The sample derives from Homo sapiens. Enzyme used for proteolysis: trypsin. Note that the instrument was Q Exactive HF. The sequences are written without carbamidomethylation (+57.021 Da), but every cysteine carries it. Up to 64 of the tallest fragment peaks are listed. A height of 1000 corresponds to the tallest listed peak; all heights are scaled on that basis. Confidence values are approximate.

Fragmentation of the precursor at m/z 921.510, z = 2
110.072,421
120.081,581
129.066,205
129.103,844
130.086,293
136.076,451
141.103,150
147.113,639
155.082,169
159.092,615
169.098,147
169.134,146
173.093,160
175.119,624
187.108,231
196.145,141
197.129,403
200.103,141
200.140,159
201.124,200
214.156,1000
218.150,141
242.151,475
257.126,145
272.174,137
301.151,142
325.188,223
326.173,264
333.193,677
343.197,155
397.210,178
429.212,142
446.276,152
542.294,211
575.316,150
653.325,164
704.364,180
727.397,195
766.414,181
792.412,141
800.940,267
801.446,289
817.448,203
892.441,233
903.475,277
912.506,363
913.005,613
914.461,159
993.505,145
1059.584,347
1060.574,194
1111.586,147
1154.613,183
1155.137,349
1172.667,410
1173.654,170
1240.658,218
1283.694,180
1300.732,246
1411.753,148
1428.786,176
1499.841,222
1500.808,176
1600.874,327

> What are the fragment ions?
129.103 y1-H2O
130.086 y1-NH3
147.113 y1
155.082 int. TA-H2O
159.092 W immonium
173.093 int. TA
200.103 int. AQ
214.156 a2
242.151 b2
257.126 int. QQ
301.151 int. TAQ
325.188 b3-H2O
326.173 b3-NH3
333.193 y2
343.197 b3
397.210 b4-NH3
429.212 int. ELW
446.276 y3
542.294 b5
575.316 y4
653.325 b6-NH3
704.364 y5
766.414 b7-NH3
800.940 y13²⁺
801.446 y13²⁺ M+1
817.448 y6
912.506 precursor-H2O²⁺
913.005 precursor-NH3²⁺
1059.584 y8
1172.667 y9
1283.694 y10-NH3
1300.732 y10
1411.753 y11-NH3
1428.786 y11
1600.874 y13

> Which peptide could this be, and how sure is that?
1. QITAQQINKLEELWK, probability 0.99

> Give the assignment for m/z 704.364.
What appears at m/z 704.364 is y5, namely the last 5 residues (EELWK), charge 1+.